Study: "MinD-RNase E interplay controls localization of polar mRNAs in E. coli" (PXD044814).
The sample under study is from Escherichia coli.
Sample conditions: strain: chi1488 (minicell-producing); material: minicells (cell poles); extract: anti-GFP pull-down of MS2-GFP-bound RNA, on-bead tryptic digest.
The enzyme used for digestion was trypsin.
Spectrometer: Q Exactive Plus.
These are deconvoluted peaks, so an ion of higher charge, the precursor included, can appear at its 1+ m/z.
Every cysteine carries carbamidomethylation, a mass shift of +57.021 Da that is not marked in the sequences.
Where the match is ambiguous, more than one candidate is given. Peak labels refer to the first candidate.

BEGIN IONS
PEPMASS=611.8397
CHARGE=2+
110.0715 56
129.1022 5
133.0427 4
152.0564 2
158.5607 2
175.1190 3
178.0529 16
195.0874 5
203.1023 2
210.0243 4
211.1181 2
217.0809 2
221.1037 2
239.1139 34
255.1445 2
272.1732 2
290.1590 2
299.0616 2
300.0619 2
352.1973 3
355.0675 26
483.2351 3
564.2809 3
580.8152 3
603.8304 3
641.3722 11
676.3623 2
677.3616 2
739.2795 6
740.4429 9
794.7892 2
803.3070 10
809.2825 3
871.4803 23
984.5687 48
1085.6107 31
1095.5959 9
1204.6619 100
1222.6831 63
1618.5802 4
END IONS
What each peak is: [(175.12, "y1"), (272.17, "y2"), (641.37, "y6"), (740.44, "y7"), (871.48, "y8"), (984.57, "y9"), (1085.61, "y10"), (239.11, "b2"), (352.20, "b3"), (483.24, "b4"), (255.14, "y2-NH3"), (221.10, "b2-H2O"), (211.12, "a2"), (110.07, "H immonium")]
Peptide: HTIMVANLAPR
Confidence: almost certain, 99%
Runners-up: -
Calculated mass: 1221.6652 Da
Precursor mass error: -0.3 ppm
Matched intensity: 45%
Cleavages seen: 7 of 10
Organism: Escherichia coli
Measured neutral mass: 1221.665 Da